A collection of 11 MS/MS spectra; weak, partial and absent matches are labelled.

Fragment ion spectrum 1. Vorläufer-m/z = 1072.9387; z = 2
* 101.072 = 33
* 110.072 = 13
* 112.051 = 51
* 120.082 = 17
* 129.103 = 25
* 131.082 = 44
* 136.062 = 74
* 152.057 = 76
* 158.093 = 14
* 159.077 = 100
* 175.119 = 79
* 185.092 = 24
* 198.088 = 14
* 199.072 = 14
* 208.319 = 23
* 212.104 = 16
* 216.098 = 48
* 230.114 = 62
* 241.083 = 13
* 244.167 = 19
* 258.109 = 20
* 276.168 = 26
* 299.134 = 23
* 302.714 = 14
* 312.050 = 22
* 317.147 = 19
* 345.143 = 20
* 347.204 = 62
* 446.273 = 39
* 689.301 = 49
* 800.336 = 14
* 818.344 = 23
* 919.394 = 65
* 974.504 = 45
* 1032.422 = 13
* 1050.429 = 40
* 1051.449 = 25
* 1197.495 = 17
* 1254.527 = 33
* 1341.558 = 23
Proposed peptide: none found
Neutral mass: 2143.863 Da

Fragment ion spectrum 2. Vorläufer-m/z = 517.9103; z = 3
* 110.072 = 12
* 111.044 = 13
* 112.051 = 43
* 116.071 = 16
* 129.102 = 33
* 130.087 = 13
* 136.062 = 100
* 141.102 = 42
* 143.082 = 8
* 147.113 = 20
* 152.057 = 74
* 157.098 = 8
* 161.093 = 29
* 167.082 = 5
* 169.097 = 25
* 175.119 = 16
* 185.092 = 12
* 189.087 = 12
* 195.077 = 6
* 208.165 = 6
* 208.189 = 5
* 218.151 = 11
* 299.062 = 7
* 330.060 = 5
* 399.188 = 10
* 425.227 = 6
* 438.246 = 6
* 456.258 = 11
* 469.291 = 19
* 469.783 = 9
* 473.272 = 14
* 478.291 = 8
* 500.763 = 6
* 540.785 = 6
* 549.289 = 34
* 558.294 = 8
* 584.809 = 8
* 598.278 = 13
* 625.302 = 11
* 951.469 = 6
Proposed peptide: unassigned
Neutral mass: 1550.709 Da

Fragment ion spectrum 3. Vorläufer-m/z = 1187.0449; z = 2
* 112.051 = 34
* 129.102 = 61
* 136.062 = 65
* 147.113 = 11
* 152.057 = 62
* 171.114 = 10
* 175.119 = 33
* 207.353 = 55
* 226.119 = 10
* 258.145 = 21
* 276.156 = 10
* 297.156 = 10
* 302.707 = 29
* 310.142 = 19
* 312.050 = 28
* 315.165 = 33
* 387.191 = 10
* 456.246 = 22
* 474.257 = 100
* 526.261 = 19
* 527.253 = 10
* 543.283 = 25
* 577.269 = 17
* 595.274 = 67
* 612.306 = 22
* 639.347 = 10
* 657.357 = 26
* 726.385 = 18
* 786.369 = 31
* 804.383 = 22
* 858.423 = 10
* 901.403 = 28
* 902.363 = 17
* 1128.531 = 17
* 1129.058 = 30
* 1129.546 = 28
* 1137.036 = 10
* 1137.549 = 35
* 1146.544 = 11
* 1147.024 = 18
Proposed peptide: unknown
Neutral mass: 2372.075 Da

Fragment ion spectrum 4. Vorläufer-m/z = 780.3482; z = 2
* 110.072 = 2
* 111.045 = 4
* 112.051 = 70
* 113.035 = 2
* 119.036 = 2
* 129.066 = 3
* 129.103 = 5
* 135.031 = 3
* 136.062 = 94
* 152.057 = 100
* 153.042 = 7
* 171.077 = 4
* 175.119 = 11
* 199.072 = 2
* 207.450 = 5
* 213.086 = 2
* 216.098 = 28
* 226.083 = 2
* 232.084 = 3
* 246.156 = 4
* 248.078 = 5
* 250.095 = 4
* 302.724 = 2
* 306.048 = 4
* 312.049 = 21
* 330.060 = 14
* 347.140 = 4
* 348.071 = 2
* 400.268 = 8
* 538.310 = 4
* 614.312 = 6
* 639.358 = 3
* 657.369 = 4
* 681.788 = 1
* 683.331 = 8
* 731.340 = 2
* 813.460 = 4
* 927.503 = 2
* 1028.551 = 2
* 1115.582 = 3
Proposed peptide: TNMSTNGVTSS(ph)PKR
Chance of being right: 0.70
Lower-ranked matches: TNMSTNGVTS(ph)SPKR (0.15); TNMSTNGVT(ph)SSPKR (0.10)
Neutral mass: 1558.682 Da
Fragment annotation, taking the likeliest candidate: [(175.12, "y1"), (199.07, "b2-NH3"), (216.10, "b2"), (347.14, "b3"), (400.27, "y3"), (657.37, "y6-H3PO4"), (731.34, "prec-H3PO4++"), (813.46, "y8-H3PO4"), (927.50, "y9-H3PO4"), (1028.55, "y10-H3PO4"), (1115.58, "y11-H3PO4")]

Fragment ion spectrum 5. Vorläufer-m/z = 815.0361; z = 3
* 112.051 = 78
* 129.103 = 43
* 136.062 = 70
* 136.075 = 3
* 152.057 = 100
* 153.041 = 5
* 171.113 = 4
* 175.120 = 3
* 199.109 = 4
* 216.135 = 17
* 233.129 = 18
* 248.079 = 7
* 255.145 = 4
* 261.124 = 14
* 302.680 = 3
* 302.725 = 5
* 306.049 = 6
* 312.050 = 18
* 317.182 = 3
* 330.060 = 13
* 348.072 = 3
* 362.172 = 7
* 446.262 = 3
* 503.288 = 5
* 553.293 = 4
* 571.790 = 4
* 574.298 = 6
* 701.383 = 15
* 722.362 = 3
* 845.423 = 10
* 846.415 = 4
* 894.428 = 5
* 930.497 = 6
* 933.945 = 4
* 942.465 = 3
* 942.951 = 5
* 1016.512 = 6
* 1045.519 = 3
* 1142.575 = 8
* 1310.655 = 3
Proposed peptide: none found
Neutral mass: 2442.086 Da

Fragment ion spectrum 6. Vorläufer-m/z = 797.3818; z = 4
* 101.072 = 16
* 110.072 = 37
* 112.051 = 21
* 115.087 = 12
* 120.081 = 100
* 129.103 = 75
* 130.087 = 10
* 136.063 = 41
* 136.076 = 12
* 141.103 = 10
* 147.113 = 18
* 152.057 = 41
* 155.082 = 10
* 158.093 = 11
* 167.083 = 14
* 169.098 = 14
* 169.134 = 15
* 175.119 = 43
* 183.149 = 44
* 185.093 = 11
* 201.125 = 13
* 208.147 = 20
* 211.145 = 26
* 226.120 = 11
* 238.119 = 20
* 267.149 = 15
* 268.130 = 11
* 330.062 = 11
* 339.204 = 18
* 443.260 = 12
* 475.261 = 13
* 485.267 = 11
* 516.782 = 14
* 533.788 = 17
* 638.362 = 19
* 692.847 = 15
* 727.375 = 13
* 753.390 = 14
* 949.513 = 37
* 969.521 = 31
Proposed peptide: no reliable match
Neutral mass: 3185.498 Da

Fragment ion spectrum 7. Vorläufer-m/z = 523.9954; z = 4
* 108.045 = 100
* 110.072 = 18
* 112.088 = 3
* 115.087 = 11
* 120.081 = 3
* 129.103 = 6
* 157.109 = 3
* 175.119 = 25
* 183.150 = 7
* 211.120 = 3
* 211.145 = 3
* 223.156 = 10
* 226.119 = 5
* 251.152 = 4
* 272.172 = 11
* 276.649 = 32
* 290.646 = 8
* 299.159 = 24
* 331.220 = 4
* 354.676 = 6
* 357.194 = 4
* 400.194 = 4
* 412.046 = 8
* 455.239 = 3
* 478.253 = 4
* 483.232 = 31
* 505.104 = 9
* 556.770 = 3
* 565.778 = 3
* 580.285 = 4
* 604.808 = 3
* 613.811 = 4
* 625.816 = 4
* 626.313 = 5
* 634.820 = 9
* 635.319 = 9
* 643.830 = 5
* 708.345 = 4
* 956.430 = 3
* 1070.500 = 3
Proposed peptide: none found
Neutral mass: 2091.952 Da

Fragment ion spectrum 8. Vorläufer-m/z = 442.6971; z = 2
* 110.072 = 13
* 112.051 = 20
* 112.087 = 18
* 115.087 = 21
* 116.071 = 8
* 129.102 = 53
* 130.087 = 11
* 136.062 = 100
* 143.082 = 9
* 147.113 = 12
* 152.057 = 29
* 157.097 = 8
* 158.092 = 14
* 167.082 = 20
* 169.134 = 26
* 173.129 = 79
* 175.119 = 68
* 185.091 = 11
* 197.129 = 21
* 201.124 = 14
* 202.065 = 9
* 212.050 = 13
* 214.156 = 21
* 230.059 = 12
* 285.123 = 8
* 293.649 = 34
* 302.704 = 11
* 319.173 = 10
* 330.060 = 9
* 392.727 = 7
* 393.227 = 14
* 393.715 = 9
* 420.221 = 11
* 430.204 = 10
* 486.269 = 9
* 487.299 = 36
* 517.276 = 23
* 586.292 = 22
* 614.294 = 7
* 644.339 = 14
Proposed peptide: SLS(ph)PTSGR
Chance of being right: 0.99
Elemental formula: C32H58N11O16P | Matched intensity: 35% | Neutral mass: 883.380 Da | Order not fixed by the main ion series: S1-L2, S6-G7
Fragment annotation: [(112.09, "immonium R-NH3"), (158.09, "y1-NH3"), (173.13, "a2"), (175.12, "y1"), (201.12, "b2"), (293.65, "y6-H3PO4++"), (319.17, "y3"), (420.22, "y4"), (517.28, "y5"), (586.29, "y6-H3PO4")]

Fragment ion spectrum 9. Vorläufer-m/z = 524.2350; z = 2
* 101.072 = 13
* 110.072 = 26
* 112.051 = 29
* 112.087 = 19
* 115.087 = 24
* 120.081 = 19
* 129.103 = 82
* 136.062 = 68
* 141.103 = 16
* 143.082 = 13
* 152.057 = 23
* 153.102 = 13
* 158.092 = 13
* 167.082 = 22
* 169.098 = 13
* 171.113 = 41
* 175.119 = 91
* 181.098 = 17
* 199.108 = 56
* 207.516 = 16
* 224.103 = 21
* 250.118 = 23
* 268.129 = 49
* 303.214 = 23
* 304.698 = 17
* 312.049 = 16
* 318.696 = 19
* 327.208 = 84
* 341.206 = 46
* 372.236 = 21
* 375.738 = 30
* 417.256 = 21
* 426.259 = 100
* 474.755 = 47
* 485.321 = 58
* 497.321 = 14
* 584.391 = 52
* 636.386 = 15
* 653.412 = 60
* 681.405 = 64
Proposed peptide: T(ph)PSVLS(ph)KR
Chance of being right: 0.50
Lower-ranked matches: TPS(ph)VLS(ph)KR (0.45)
Neutral mass: 1046.455 Da
Fragment annotation, taking the likeliest candidate: [(112.09, "immonium R-NH3"), (158.09, "y1-NH3"), (175.12, "y1"), (181.10, "b2-H3PO4"), (268.13, "b3-H3PO4"), (303.21, "y2"), (372.24, "y3-H3PO4"), (485.32, "y4-H3PO4"), (584.39, "y5-H3PO4")]

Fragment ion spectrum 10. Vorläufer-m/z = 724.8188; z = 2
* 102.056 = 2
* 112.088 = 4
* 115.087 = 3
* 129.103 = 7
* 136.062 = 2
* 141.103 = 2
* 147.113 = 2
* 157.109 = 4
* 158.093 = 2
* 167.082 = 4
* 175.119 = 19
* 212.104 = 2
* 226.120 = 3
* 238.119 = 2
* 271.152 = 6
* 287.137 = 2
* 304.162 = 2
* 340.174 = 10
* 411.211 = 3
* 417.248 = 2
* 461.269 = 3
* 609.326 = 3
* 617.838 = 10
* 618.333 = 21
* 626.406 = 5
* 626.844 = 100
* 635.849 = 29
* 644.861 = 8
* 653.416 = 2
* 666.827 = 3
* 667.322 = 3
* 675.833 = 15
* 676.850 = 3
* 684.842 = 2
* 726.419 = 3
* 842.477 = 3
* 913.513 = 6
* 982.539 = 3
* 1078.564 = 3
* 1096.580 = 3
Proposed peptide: RNS(ph)AGSIVS(ph)IER
Chance of being right: 0.65
Lower-ranked matches: RNS(ph)AGS(ph)IVSIER (0.35)
Neutral mass: 1447.623 Da
Fragment annotation, taking the likeliest candidate: [(102.06, "immonium E"), (112.09, "immonium R-NH3"), (157.11, "y1-H2O"), (158.09, "y1-NH3"), (175.12, "y1"), (271.15, "b2"), (287.14, "y2-NH3"), (304.16, "y2"), (340.17, "b3-H3PO4"), (411.21, "b4-H3PO4"), (417.25, "y3"), (675.83, "prec-H3PO4++"), (842.48, "y8-H3PO4"), (913.51, "y9-H3PO4")]

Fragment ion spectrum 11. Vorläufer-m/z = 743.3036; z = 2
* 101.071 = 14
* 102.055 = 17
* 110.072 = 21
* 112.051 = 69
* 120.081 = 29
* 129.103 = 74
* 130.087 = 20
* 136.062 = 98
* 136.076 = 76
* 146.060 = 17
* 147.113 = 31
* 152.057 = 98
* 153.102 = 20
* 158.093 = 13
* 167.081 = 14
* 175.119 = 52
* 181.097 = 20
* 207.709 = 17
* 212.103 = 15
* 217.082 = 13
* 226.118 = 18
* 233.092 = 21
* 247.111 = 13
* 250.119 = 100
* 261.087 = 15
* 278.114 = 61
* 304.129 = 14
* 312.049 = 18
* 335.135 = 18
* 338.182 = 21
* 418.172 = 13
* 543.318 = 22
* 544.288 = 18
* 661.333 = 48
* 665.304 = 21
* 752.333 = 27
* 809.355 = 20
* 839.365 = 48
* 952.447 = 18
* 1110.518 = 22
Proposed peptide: NYGTLSSGGGYSS(ph)R
Chance of being right: 0.50
Lower-ranked matches: NYGTLSSGGGYS(ph)SR (0.25); NYGTLSS(ph)GGGYSSR (0.20)
Neutral mass: 1484.593 Da
Fragment annotation, taking the likeliest candidate: [(136.08, "immonium Y"), (158.09, "y1-NH3"), (175.12, "y1"), (250.12, "a2"), (261.09, "b2-NH3"), (278.11, "b2"), (335.14, "b3"), (418.17, "b4-H2O"), (665.30, "y7-H3PO4"), (752.33, "y8-H3PO4"), (839.37, "y9-H3PO4"), (952.45, "y10-H3PO4"), (1110.52, "y12-H3PO4")]

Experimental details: The sample comes from Neurospora crassa. The mass spectrometer was Q Exactive.